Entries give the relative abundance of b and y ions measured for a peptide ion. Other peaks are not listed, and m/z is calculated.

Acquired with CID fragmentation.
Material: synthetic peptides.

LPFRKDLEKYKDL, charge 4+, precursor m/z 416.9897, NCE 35
132.102 <1> (y1)
188.116 <1> (y3^2)
211.144 <1> (b2)
247.129 <1> (y2)
253.150 <1> (b6^3)
257.660 <1> (b4^2)
269.647 <2> (y4^2)
303.508 <1> (y7^3)
321.708 <1> (b5^2)
333.695 <2> (y5^2)
333.859 <2> (b8^3)
341.850 <1> (y8^3)
358.213 <1> (b3)
375.224 <1> (y3)
376.557 <2> (b9^3)
379.221 <3> (b6^2)
384.548 <1> (y9^3)
398.216 <2> (y6^2)
430.912 <1> (b10^3)
435.763 <1> (b7^2)
436.582 <1> (y10^3)
473.610 <1> (b11^3)
500.285 <2> (b8^2)
512.271 <32> (y8^2)
514.314 <1> (b4)
517.956 <100> (y12^3)
538.287 <3> (y4)
564.332 <3> (b9^2)
576.319 <1> (y9^2)
642.409 <1> (b5)
654.370 <1> (y10^2)
666.382 <1> (y5)
709.911 <1> (b11^2)
727.904 <1> (y11^2)
757.436 <1> (b6)
776.430 <1> (y12^2)
795.425 <1> (y6)
870.520 <1> (b7)
908.509 <1> (y7)
999.562 <1> (b8)
1023.536 <1> (y8)

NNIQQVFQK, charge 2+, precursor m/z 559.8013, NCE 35
229.093 <35> (b2)
261.158 <1> (y4^2)
275.171 <12> (y2)
325.187 <9> (y5^2)
342.177 <55> (b3)
389.216 <3> (y6^2)
422.240 <60> (y3)
470.236 <10> (b4)
502.780 <20> (y8^2)
521.308 <25> (y4)
598.294 <12> (b5)
649.367 <38> (y5)
697.363 <29> (b6)
777.425 <100> (y6)
844.431 <12> (b7)
890.509 <47> (y7)
972.490 <24> (b8)
1004.552 <2> (y8)

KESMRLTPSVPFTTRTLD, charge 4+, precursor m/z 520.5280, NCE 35
173.092 <1> (b3^2)
211.444 <1> (b5^3)
247.129 <2> (y2)
249.139 <1> (b6^3)
258.145 <1> (b2)
303.166 <1> (y5^2)
316.663 <1> (b5^2)
344.183 <1> (b9^3)
345.177 <1> (b3)
348.177 <1> (y3)
353.690 <6> (y6^2)
373.205 <1> (b6^2)
377.206 <1> (b10^3)
409.557 <13> (b11^3)
423.729 <2> (b7^2)
427.224 <1> (y7^2)
458.580 <6> (b12^3)
472.255 <1> (b8^2)
475.751 <25> (y8^2)
476.217 <21> (b4)
492.262 <14> (b13^3)
504.278 <4> (y4)
525.945 <1> (b14^3)
535.298 <1> (y14^3)
565.305 <100> (b10^2)
577.979 <5> (b15^3)
578.978 <2> (y15^3)
605.325 <6> (y5)
611.661 <7> (b16^3)
613.832 <5> (b11^2)
617.327 <1> (y11^2)
632.318 <1> (b5)
649.356 <48> (b17^3)
687.366 <12> (b12^2)
706.373 <11> (y6)
737.890 <1> (b13^2)
745.403 <1> (b6)
788.414 <1> (b14^2)
802.444 <1> (y14^2)
846.450 <1> (b7)
853.441 <2> (y7)
866.464 <1> (b15^2)
911.480 <1> (y16^2)
950.494 <1> (y8)
973.530 <1> (b17^2)
1030.535 <1> (b9)
1129.603 <1> (b10)
1226.656 <1> (b11)

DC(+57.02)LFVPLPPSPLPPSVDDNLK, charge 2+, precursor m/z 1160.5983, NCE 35
389.149 <3> (b3)
489.267 <2> (y4)
536.217 <7> (b4)
604.294 <5> (y5)
635.286 <19> (b5)
689.864 <1> (y13^2)
703.362 <4> (y6)
732.339 <2> (b6)
738.391 <35> (y14^2)
790.394 <1> (y7)
794.933 <1> (y15^2)
843.459 <24> (y16^2)
845.423 <22> (b7)
887.447 <2> (y8)
892.993 <15> (y17^2)
942.475 <6> (b8)
966.527 <5> (y18^2)
984.500 <47> (y9)
1023.070 <3> (y19^2)
1103.085 <5> (y20^2)
1126.560 <6> (b10)
1194.636 <9> (y11)
1281.668 <5> (y12)
1336.697 <34> (b12)
1378.721 <8> (y13)
1475.774 <100> (y14)
1588.858 <3> (y15)
1685.911 <100> (y16)
1716.903 <3> (b16)
1784.979 <7> (y17)
1831.930 <2> (b17)
1932.048 <1> (y18)

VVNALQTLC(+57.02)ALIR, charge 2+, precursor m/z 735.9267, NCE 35
288.203 <33> (y2)
313.187 <10> (b3)
384.224 <16> (b4)
401.287 <18> (y3)
472.324 <31> (y4)
487.776 <1> (y8^2)
497.308 <32> (b5)
625.367 <25> (b6)
632.355 <83> (y5)
636.858 <26> (y11^2)
686.392 <4> (y12^2)
745.439 <40> (y6)
839.499 <26> (b8)
846.487 <66> (y7)
974.545 <100> (y8)
999.529 <16> (b9)
1070.566 <18> (b10)
1087.629 <31> (y9)
1158.666 <11> (y10)
1183.650 <46> (b11)
1272.709 <8> (y11)
1296.734 <25> (b12)

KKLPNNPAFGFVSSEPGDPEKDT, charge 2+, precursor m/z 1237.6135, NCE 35
363.187 <2> (y3)
370.281 <1> (b3)
467.334 <1> (b4)
492.230 <1> (y4)
581.249 <2> (y11^2)
581.377 <2> (b5)
589.283 <54> (y5)
630.783 <1> (y12^2)
657.372 <1> (b12^2)
695.420 <6> (b6)
700.888 <1> (b13^2)
704.310 <1> (y6)
704.317 <1> (y13^2)
744.404 <1> (b14^2)
761.331 <1> (y7)
792.473 <1> (b7)
806.362 <1> (y15^2)
808.925 <1> (b15^2)
857.452 <1> (b16^2)
858.384 <45> (y8)
863.510 <4> (b8)
885.962 <1> (b17^2)
890.407 <1> (y17^2)
943.476 <8> (b18^2)
947.429 <1> (y18^2)
987.427 <3> (y9)
1004.450 <1> (y19^2)
1010.578 <8> (b9)
1052.977 <10> (y20^2)
1056.523 <7> (b20^2)
1067.600 <3> (b10)
1074.459 <6> (y10)
1109.519 <12> (y21^2)
1120.571 <8> (b21^2)
1161.491 <19> (y11)
1173.566 <18> (y22^2)
1178.084 <93> (b22^2)
1214.668 <8> (b11)
1260.559 <4> (y12)
1313.736 <18> (b12)
1400.769 <5> (b13)
1407.627 <3> (y13)
1464.649 <11> (y14)
1487.801 <6> (b14)
1611.717 <6> (y15)
1616.843 <51> (b15)
1682.754 <2> (y16)
1713.896 <1> (b16)
1770.917 <2> (b17)
1779.807 <13> (y17)
1885.944 <100> (b18)
1893.850 <2> (y18)
1982.997 <1> (b19)

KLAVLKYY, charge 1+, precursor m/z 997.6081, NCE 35
313.223 <1> (b3)
345.145 <1> (y2)
412.292 <11> (b4)
473.239 <4> (y3)
525.376 <40> (b5)
586.324 <7> (y4)
653.471 <63> (b6)
685.392 <5> (y5)
756.429 <8> (y6)
816.534 <100> (b7)
869.513 <8> (y7)

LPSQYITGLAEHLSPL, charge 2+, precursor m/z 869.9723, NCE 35
298.176 <1> (b3)
316.187 <5> (y3)
426.235 <3> (b4)
429.271 <1> (y4)
440.250 <1> (y8^2)
519.285 <1> (y10^2)
566.330 <5> (y5)
575.827 <1> (y11^2)
589.298 <8> (b5)
655.841 <37> (b12^2)
657.359 <2> (y12^2)
702.382 <9> (b6)
712.383 <27> (b13^2)
721.388 <8> (y13^2)
755.899 <100> (b14^2)
764.904 <3> (y14^2)
766.409 <18> (y7)
804.425 <31> (b15^2)
813.430 <22> (y15^2)
860.451 <52> (b8)
879.493 <3> (y8)
936.515 <16> (y9)
973.535 <10> (b9)
1037.563 <22> (y10)
1044.572 <7> (b10)
1150.647 <13> (y11)
1173.615 <11> (b11)
1310.674 <9> (b12)
1313.710 <10> (y12)
1423.758 <15> (b13)
1441.769 <1> (y13)
1510.790 <53> (b14)
1528.801 <3> (y14)
1625.853 <1> (y15)